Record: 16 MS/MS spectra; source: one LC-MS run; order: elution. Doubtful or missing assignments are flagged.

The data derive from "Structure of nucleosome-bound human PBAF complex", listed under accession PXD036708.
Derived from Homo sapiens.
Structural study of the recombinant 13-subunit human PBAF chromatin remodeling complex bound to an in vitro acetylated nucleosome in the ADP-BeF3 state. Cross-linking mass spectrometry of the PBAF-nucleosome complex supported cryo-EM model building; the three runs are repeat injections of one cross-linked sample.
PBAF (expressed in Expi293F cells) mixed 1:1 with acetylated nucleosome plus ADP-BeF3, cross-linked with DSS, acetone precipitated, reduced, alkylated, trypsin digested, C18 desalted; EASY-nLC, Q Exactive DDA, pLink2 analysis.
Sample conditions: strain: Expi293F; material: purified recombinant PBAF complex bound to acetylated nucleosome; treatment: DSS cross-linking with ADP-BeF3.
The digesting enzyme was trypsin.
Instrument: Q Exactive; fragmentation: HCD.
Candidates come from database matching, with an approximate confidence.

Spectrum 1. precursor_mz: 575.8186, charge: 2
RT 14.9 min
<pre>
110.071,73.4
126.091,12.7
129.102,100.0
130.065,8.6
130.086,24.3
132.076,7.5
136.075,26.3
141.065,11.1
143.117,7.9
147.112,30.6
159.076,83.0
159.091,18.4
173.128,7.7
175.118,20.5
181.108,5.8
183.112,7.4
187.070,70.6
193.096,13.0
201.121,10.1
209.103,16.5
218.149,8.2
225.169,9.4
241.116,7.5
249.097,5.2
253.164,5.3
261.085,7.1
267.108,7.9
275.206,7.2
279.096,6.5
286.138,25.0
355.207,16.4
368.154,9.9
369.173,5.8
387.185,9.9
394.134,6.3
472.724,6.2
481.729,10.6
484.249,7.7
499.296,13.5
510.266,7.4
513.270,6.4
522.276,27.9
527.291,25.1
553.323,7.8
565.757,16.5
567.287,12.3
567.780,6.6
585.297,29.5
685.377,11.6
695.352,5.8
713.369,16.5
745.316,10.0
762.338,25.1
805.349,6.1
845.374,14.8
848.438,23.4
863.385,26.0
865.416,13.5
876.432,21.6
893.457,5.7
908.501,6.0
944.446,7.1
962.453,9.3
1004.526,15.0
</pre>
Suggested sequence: RLQEWYKK (confidence 0.98)
Matched intensity: 32%
Cleavages seen: 4 of 7
Measured neutral mass: 1149.623 Da
Order not fixed by the main ion series: R1-E4
Annotation: 129.10 is y(1)-H2O, 130.09 is y(1)-NH3, 136.08 is imm(Y), 147.11 is y(1), 159.09 is imm(W), 253.16 is b(2)-NH3, 275.21 is y(2), 499.30 is a(4), 510.27 is b(4)-NH3, 527.29 is b(4), 685.38 is a(5), 713.37 is b(5), 848.44 is a(6), 876.43 is b(6), 1004.53 is b(7)

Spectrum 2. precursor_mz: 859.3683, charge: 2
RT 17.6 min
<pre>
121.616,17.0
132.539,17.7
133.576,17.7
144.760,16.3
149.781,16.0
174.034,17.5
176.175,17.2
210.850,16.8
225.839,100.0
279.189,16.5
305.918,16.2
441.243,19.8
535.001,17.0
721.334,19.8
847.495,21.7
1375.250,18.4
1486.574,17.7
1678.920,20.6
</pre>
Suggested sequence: FDC(+57.02)LKGEM(+15.99)EDDKSK (confidence 0.35)
Measured neutral mass: 1716.722 Da
Annotation: 721.33 is b(6)

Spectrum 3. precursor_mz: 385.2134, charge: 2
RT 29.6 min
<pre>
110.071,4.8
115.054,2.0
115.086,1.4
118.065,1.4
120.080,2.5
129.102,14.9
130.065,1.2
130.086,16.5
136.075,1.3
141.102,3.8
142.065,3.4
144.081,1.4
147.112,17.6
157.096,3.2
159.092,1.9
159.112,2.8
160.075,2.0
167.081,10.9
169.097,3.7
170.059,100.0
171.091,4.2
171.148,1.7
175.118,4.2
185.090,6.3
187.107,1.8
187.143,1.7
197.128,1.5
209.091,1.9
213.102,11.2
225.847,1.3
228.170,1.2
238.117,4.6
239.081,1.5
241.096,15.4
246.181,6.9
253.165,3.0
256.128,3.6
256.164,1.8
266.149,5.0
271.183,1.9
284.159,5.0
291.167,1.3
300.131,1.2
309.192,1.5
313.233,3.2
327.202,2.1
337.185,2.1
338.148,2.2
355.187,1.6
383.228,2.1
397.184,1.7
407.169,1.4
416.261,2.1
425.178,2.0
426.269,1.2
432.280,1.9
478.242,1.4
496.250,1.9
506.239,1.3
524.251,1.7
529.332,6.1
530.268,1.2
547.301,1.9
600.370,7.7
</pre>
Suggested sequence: AHESVVK (confidence 0.60)
Measured neutral mass: 768.412 Da
Annotation: 110.07 is imm(H), 129.10 is y(1)-H2O, 130.09 is y(1)-NH3, 147.11 is y(1), 228.17 is y(2)-H2O, 246.18 is y(2), 338.15 is b(3), 397.18 is a(4), 407.17 is b(4)-H2O, 425.18 is b(4), 432.28 is y(4), 496.25 is a(5), 506.24 is b(5)-H2O, 524.25 is b(5)

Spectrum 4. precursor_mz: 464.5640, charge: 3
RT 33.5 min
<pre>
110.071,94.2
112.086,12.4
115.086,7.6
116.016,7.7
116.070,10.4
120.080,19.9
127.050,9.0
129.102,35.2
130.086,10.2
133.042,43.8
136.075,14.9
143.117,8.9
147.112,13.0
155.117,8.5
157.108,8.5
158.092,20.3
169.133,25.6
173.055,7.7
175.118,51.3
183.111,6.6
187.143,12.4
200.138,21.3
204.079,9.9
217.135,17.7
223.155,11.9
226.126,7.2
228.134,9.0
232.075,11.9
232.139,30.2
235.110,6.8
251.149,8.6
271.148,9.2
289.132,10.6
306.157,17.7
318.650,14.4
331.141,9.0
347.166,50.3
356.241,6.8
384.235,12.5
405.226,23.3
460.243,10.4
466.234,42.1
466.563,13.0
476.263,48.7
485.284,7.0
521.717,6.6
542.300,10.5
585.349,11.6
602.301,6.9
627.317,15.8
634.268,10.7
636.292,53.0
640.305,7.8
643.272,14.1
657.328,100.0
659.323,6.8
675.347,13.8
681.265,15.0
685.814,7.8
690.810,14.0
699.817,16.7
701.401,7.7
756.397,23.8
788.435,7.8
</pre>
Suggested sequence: RNLTGDVC(+57.02)AVMR (confidence 0.99)
Matched intensity: 41%
Cleavages seen: 10 of 11
Protein match: SWI/SNF complex subunit SMARCC1 (SMARCC1, Q92922)
Measured neutral mass: 1390.670 Da
Order not fixed by the main ion series: R1-N2
Annotation: 112.09 is imm(R-NH3), 133.04 is imm(C(cam)), 157.11 is y(1)-H2O, 158.09 is y(1)-NH3, 175.12 is y(1), 271.15 is b(2), 289.13 is y(2)-NH3, 306.16 is y(2), 318.65 is y(5)++, 331.14 is internal VC(+57.02)A, 356.24 is a(3), 384.24 is b(3), 405.23 is y(3), 476.26 is y(4), 485.28 is b(4), 542.30 is b(5), 636.29 is y(5), 640.31 is b(6)-NH3, 657.33 is b(6), 756.40 is b(7)

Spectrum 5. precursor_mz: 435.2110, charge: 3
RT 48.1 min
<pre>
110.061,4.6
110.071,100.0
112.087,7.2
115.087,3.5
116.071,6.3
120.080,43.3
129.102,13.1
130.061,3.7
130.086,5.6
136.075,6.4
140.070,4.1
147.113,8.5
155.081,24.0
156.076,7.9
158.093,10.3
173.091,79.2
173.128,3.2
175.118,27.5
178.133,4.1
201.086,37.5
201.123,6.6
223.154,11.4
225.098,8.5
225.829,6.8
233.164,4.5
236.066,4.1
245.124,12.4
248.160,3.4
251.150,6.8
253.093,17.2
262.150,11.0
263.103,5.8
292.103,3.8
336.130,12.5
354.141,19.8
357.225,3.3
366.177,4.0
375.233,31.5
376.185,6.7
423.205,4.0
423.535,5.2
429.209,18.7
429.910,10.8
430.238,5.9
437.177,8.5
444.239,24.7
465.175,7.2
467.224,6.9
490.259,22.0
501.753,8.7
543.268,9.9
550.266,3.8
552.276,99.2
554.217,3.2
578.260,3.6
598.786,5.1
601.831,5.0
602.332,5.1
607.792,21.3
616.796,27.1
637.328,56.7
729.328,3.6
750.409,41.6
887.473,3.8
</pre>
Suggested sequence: AETDHLFDLSR (confidence 0.99)
Matched intensity: 82%
Cleavages seen: 10 of 10
Protein match: DNA methyltransferase 1-associated protein 1 (DMAP1, Q9NPF5)
Measured neutral mass: 1302.611 Da
Order not fixed by the main ion series: none
Annotation: 110.07 is imm(H), 112.09 is imm(R-NH3), 120.08 is imm(F), 158.09 is y(1)-NH3, 173.09 is a(2), 173.13 is internal LS-CO, 175.12 is y(1), 201.09 is b(2), 201.12 is internal LS, 223.15 is internal HL-CO, 225.10 is internal DH-CO, 245.12 is y(2)-NH3, 251.15 is internal HL, 253.09 is internal DH, 262.15 is y(2), 263.10 is internal FD, 336.13 is internal TDH-H2O, 354.14 is internal TDH, 357.23 is y(3)-H2O, 366.18 is internal DHL, 375.23 is y(3), 376.19 is internal LFD, 429.21 is parent-H2O+++, 444.24 is y(7)++, 467.22 is internal TDHL, 490.26 is y(4), 501.75 is y(8)++, 543.27 is y(9)-H2O++, 552.28 is y(9)++, 554.22 is b(5), 607.79 is y(10)-H2O++, 616.80 is y(10)++, 637.33 is y(5), 750.41 is y(6), 887.47 is y(7)

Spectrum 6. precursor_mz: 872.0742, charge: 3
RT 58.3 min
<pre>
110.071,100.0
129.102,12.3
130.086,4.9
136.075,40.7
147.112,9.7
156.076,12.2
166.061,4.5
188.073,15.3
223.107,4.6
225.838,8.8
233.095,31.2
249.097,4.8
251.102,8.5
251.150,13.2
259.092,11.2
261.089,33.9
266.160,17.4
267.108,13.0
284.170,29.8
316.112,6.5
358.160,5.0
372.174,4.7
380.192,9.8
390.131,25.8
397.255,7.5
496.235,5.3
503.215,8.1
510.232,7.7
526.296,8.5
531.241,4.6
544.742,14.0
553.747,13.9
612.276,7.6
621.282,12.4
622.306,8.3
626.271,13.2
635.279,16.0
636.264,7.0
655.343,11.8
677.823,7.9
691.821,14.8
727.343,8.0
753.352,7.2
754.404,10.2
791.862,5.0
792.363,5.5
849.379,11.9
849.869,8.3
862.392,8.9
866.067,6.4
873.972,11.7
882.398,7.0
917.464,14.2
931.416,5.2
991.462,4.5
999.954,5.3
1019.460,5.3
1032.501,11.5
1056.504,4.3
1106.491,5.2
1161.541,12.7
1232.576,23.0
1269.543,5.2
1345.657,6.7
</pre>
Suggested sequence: MEEILHEHSYIAEDYVEELHK (confidence 0.99)
Matched intensity: 84%
Cleavages seen: 19 of 20
Protein match: Actin-related protein 5 (ACTR5, Q9H9F9)
Measured neutral mass: 2613.201 Da
Order not fixed by the main ion series: M1-E2
Annotation: 110.07 is imm(H), 129.10 is y(1)-H2O, 130.09 is y(1)-NH3, 136.08 is imm(Y), 147.11 is y(1), 223.11 is internal SY-CO, 233.10 is a(2), 249.10 is internal HE-H2O, 251.10 is internal SY, 251.15 is internal LH, 259.09 is internal EE, 261.09 is b(2), 266.16 is y(2)-H2O, 267.11 is internal HE, 284.17 is y(2), 316.11 is internal AED, 358.16 is internal VEE, 372.17 is internal EEI, 380.19 is internal LHE, 390.13 is b(3), 397.26 is y(3), 503.22 is b(4), 510.23 is b(8)++, 526.30 is y(4), 544.74 is b(9)-H2O++, 553.75 is b(9)++, 626.27 is b(10)-H2O++, 635.28 is b(10)++, 655.34 is y(5), 691.82 is b(11)++, 727.34 is b(12)++, 753.35 is b(6), 754.40 is y(6), 791.86 is b(13)++, 792.36 is b(13)++ M+1, 849.38 is b(14)++, 866.07 is parent-H2O+++, 882.40 is b(7), 917.46 is y(7), 991.46 is a(8), 999.95 is y(16)++, 1019.46 is b(8), 1032.50 is y(8), 1056.50 is y(17)++, 1106.49 is b(9), 1161.54 is y(9), 1232.58 is y(10), 1269.54 is b(10), 1345.66 is y(11)

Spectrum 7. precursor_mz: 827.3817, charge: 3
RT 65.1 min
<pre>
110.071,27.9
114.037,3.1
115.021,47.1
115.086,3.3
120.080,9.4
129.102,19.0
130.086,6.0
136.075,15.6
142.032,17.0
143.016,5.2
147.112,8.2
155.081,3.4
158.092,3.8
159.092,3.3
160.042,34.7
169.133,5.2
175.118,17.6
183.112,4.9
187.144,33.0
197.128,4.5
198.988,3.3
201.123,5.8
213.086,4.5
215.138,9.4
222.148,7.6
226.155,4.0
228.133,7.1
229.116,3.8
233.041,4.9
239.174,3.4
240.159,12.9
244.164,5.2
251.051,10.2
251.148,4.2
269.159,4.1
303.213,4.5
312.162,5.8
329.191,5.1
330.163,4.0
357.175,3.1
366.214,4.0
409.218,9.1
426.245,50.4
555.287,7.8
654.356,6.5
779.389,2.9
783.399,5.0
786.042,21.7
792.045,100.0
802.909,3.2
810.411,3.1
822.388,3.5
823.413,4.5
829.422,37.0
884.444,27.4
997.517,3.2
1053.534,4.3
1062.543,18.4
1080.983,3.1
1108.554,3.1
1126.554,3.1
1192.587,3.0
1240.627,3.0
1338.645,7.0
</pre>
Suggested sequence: unassigned
Measured neutral mass: 2479.123 Da

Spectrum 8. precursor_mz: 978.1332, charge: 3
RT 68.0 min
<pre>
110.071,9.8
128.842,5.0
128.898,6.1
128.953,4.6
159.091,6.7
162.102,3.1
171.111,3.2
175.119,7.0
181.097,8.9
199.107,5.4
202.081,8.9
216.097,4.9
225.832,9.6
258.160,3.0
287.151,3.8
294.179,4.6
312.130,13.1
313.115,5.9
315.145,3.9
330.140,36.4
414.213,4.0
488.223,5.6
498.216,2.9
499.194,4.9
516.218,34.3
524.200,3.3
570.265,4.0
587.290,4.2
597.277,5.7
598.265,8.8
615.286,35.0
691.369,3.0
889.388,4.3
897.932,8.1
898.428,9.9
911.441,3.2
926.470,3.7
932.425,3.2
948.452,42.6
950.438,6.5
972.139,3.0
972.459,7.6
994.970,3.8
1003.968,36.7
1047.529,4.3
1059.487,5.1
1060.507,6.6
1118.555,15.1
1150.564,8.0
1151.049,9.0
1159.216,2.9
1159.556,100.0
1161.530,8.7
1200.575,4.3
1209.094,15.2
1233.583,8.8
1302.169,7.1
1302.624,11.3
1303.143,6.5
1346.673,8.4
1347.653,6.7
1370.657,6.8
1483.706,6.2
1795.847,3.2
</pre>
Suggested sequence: no reliable match
Measured neutral mass: 2931.378 Da

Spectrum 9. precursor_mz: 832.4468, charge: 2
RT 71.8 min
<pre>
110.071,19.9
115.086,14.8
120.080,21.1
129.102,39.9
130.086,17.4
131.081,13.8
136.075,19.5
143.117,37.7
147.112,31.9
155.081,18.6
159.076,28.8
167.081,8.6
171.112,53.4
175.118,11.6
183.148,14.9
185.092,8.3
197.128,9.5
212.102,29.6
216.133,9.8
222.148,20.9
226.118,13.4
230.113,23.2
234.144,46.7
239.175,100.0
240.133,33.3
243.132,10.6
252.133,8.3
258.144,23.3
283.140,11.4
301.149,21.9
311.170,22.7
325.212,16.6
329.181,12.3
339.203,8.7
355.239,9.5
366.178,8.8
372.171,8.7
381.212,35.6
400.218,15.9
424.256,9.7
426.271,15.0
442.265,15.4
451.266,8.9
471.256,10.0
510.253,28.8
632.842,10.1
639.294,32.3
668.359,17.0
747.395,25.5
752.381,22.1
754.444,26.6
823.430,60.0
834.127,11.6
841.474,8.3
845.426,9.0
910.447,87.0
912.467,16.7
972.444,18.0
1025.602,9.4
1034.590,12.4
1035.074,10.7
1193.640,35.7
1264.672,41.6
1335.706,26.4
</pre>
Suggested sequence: GTVAAAAGLHPGQC(+57.02)IIK (confidence 0.90)
Matched intensity: 29%
Cleavages seen: 6 of 16
Protein match: Phosphatidylinositol 3,4,5-trisphosphate-dependent Rac exchanger 2 protein (PREX2, Q70Z35)
Measured neutral mass: 1662.879 Da
Order not fixed by the main ion series: G1-T2, A7-I16
Annotation: 110.07 is imm(H), 129.10 is y(1)-H2O, 130.09 is y(1)-NH3, 131.08 is a(2), 147.11 is y(1), 159.08 is b(2), 240.13 is b(3)-H2O, 258.14 is b(3), 283.14 is internal PGQ, 311.17 is b(4)-H2O, 329.18 is b(4), 400.22 is b(5), 471.26 is b(6), 632.84 is y(12)++, 668.36 is y(13)++, 1193.64 is y(11), 1264.67 is y(12), 1335.71 is y(13)

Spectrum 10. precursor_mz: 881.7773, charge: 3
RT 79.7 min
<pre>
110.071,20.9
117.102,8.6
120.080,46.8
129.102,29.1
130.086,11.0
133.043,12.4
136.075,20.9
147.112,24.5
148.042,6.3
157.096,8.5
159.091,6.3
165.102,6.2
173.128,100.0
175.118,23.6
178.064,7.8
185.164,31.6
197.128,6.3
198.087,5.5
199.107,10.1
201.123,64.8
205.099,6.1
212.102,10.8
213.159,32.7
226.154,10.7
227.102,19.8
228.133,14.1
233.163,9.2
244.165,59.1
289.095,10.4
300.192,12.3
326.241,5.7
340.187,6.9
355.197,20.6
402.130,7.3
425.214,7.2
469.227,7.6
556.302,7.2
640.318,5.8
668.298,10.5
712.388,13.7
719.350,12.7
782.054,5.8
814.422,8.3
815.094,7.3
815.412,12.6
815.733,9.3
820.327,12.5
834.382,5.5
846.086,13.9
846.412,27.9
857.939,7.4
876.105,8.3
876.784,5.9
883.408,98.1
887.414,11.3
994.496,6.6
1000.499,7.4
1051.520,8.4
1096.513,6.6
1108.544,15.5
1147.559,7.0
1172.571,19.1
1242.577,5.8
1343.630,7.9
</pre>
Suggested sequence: not identified
Measured neutral mass: 2642.310 Da

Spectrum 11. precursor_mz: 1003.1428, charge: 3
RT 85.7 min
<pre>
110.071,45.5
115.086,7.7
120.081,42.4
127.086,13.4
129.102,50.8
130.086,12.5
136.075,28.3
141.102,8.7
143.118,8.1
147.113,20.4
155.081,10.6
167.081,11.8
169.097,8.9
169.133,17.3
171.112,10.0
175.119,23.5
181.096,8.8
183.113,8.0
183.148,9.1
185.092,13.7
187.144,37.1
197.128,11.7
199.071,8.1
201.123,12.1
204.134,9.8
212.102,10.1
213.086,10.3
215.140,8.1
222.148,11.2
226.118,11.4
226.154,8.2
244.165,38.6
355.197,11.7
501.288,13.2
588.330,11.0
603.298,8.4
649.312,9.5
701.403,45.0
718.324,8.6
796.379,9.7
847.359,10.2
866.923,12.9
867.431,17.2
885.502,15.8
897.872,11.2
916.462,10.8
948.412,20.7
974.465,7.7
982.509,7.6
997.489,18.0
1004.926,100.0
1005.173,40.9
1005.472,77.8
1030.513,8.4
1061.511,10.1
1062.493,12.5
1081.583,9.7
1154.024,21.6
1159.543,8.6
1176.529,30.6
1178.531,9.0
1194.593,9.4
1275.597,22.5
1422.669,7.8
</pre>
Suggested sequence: KAMGISIPSPVM(+15.99)ENNFVDLTEDTEEPK (confidence 0.99)
Matched intensity: 61%
Cleavages seen: 13 of 26
Protein match: Bromodomain-containing protein 7 (BRD7, Q9NPI1)
Measured neutral mass: 3006.407 Da
Order not fixed by the main ion series: K1-I5, S6-I7, P8-S9, P10-N15, T23-E25
Annotation: 120.08 is imm(F), 129.10 is y(1)-H2O, 130.09 is y(1)-NH3, 143.12 is internal GI-CO, 147.11 is y(1), 167.08 is internal PS-H2O, 169.13 is internal PV-CO, 171.11 is internal GI, 183.11 is b(2)-NH3, 185.09 is internal PS, 187.14 is internal LT-CO, 197.13 is internal PV, 201.12 is internal IS, 215.14 is internal LT, 226.15 is y(2)-H2O, 244.17 is y(2), 355.20 is y(3)-H2O, 501.29 is b(5), 603.30 is y(5), 701.40 is b(7), 718.32 is y(6), 847.36 is y(7), 866.92 is b(16)++, 867.43 is b(16)++ M+1, 885.50 is b(9), 916.46 is b(17)++, 948.41 is y(8), 997.49 is parent-NH3+++, 1004.93 is y(17)-NH3++, 1030.51 is b(19)++, 1061.51 is y(9), 1154.02 is y(20)++, 1176.53 is y(10), 1275.60 is y(11), 1422.67 is y(12)

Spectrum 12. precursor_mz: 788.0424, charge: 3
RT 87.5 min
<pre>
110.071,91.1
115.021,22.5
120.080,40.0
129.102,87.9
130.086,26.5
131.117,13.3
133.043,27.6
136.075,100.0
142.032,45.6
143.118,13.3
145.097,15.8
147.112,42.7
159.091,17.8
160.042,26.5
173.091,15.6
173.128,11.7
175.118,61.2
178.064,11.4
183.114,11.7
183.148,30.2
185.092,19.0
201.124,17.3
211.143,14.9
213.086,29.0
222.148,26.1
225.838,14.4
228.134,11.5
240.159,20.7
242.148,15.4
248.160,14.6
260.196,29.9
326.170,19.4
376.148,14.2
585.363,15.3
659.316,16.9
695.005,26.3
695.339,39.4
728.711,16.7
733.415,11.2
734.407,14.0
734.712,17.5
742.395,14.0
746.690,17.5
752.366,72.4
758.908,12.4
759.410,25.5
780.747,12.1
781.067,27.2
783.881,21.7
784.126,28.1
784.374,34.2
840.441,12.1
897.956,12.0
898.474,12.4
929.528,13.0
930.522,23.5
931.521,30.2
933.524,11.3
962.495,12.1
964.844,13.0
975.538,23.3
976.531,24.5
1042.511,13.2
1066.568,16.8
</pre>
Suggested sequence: unidentified
Measured neutral mass: 2361.105 Da

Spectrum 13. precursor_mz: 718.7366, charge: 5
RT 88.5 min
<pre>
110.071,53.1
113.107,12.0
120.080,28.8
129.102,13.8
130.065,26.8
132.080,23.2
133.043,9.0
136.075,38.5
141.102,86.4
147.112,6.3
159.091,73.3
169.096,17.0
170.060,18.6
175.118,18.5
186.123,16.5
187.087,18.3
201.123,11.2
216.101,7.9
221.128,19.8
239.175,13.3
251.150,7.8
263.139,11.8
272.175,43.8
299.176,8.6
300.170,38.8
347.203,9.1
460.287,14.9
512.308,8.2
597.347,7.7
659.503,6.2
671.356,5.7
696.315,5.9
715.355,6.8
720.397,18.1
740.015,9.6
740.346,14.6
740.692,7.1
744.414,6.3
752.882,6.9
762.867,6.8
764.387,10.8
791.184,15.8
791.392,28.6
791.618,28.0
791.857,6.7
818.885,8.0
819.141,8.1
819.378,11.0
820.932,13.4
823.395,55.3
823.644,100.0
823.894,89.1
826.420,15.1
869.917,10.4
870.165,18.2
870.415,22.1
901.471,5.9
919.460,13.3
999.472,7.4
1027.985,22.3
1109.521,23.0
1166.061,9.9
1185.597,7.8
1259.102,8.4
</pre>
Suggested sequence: no reliable match
Measured neutral mass: 3588.647 Da

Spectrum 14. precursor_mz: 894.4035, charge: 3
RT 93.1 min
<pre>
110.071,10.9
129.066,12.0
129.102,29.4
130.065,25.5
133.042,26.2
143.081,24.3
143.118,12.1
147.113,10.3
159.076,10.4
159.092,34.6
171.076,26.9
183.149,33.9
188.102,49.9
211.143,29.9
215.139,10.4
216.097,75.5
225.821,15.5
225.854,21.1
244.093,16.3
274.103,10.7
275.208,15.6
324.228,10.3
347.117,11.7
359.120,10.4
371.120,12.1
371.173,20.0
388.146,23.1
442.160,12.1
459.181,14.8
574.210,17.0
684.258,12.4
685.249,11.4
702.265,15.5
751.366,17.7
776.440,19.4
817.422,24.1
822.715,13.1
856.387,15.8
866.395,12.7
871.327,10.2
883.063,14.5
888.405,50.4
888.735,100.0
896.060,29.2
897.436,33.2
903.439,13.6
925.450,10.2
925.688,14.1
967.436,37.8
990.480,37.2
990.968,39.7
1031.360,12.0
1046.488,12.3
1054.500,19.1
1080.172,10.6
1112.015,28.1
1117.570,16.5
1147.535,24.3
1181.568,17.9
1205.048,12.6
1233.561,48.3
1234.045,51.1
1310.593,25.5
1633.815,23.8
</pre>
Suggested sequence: NTGDADQWC(+57.02)PLLETLTDAEM(+15.99)EKK (confidence 0.99)
Matched intensity: 74%
Cleavages seen: 15 of 22
Protein match: SWI/SNF-related matrix-associated actin-dependent regulator of chromatin subfamily B member 1 (SMARCB1, Q12824)
Measured neutral mass: 2680.189 Da
Order not fixed by the main ion series: P10-E13, T14-L15, A18-E21
Annotation: 129.10 is y(1)-H2O, 133.04 is imm(C(cam)), 147.11 is y(1), 159.08 is internal TG, 159.09 is imm(W), 183.15 is internal PL-CO, 188.10 is a(2), 211.14 is internal PL, 215.14 is internal TL, 216.10 is b(2), 244.09 is internal DQ, 274.10 is internal TGD, 275.21 is y(2), 324.23 is internal PLL, 347.12 is internal WC(+57.02), 359.12 is internal GDAD, 371.12 is b(4)-NH3, 371.17 is internal C(+57.02)PL, 388.15 is b(4), 442.16 is b(5)-NH3, 459.18 is b(5), 574.21 is b(6), 684.26 is b(7)-H2O, 685.25 is b(7)-NH3, 702.27 is b(7), 751.37 is y(6), 817.42 is y(14)++, 856.39 is y(22)+++, 866.40 is y(7), 871.33 is b(8)-NH3, 888.41 is parent-H2O+++, 888.74 is parent-NH3+++, 897.44 is y(15)++, 903.44 is y(8)-CH4SO, 967.44 is y(8), 990.48 is y(16)++, 1031.36 is b(9)-NH3, 1054.50 is y(17)++, 1112.02 is y(18)++, 1117.57 is y(10)-CH4SO, 1147.54 is y(19)++, 1181.57 is y(10), 1205.05 is y(20)++, 1233.56 is y(21)++, 1633.82 is y(14)

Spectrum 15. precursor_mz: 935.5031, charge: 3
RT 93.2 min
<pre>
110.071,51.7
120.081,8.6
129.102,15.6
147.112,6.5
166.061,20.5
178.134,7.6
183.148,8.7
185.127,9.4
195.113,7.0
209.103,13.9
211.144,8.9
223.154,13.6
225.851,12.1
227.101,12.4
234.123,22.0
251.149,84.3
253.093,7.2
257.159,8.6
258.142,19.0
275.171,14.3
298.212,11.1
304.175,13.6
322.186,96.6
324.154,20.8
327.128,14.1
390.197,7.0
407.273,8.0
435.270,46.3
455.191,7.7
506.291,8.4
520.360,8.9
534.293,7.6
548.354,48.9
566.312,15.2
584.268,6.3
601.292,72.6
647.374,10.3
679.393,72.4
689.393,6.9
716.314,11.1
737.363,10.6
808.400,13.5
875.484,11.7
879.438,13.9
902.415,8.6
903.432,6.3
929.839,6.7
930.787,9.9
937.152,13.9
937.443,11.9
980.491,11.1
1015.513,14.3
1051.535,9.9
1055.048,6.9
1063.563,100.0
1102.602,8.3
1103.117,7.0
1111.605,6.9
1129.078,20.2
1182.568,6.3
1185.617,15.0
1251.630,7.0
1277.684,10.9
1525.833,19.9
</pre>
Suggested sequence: no confident match
Measured neutral mass: 2803.487 Da
Part of the spectrum fits: EKLC(+57.02)YVALDFEQEMATAASSSSLEK (3+), giving 147.11 is y(1), 737.36 is y(7), 808.40 is y(8), 879.44 is y(9), 980.49 is y(10), 1182.57 is y(12)

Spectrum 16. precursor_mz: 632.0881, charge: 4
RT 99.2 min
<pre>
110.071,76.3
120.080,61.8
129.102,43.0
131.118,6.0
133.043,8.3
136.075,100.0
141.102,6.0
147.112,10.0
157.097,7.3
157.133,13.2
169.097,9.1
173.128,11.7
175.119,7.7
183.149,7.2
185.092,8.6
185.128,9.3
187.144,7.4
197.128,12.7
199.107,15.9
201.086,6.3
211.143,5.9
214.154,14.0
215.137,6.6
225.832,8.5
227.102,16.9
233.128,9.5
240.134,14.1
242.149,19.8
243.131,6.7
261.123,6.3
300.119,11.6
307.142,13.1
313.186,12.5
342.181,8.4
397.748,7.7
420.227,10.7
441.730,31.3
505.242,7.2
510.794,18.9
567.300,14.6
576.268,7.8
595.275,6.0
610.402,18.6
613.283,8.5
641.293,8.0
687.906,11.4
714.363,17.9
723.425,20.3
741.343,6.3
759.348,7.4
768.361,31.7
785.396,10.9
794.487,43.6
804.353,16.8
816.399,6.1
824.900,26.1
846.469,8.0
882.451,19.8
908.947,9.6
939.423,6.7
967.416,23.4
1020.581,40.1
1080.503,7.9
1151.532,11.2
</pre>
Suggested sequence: YPPFPSDYLALQLPEPSPLRPK (confidence 0.90)
Matched intensity: 49%
Cleavages seen: 10 of 21
Protein match: INO80 complex subunit E (INO80E, Q8NBZ0)
Measured neutral mass: 2524.323 Da
Order not fixed by the main ion series: Y1-P2, P3-F4, P5-D7, L11-L13, P14-E15, P16-S17, P18-P21
Annotation: 120.08 is imm(F), 129.10 is y(1)-H2O, 136.08 is imm(Y), 147.11 is y(1), 233.13 is a(2), 261.12 is b(2), 300.12 is internal PSD, 313.19 is internal ALQ, 342.18 is internal PPF, 397.75 is y(7)++, 505.24 is b(4), 510.79 is y(9)++, 576.27 is internal PSDYL, 610.40 is y(5), 641.29 is internal PPFPSD, 687.91 is y(12)++, 723.43 is y(13)++, 794.49 is y(7), 804.35 is b(7), 939.42 is a(8), 967.42 is b(8), 1020.58 is y(9), 1080.50 is b(9), 1151.53 is b(10)